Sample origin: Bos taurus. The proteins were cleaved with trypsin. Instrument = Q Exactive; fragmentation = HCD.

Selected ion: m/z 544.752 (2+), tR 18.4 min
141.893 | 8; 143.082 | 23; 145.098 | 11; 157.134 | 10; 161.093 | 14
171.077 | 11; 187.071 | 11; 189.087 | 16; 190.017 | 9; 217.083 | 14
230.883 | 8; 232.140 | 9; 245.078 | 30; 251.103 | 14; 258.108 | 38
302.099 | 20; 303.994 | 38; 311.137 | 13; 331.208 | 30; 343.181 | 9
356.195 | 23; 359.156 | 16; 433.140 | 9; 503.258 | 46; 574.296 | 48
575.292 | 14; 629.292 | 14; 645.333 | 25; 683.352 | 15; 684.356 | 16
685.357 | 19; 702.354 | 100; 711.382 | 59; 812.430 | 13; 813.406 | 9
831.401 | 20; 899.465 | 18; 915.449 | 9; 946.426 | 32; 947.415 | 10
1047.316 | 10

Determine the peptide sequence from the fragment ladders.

The uncharged mass of the precursor at m/z 544.752 (2+) is 1087.489 Da.

y ions in order from the C-terminus, measured from water plus a proton (19.018):
y2 232.140: +213.122 = a gap, perhaps G + R, or N + V
y3 331.208: +99.068 = V
y5 503.258: +172.050 = a gap, perhaps D + G
y6 574.296: +71.038 = A
y7 645.333: +71.037 = A
y8 702.354: +57.021 = G
y9 831.401: +129.047 = E
y10 946.426: +115.025 = D
End of the y ladder to MH+: 142.07 = maybe A + A

For the b series, read from the N-terminus and start from a proton (1.007):
b2 143.082: +142.075 = maybe A + A
b3 258.108: +115.026 = D

Putting the steps together: {142.075}DEGAA{172.050}V{213.122}. This is not a full sequence.

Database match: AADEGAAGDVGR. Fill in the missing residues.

The gap of 142.075 is AA, calculated 142.074.
The gap of 172.050 is GD, calculated 172.048.
The gap of 213.122 is GR, calculated 213.123.
Calculated mass 1087.489 Da; observed 1087.489 Da.

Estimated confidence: 0.99
Fragment assignments: 143.082 b2 | 187.071 AD internal | 217.083 DE-CO internal | 232.140 y2 | 245.078 DE internal | 258.108 b3 | 302.099 DEG internal | 331.208 y3 | 503.258 y5 | 574.296 y6 | 645.333 y7 | 702.354 y8 | 831.401 y9 | 946.426 y10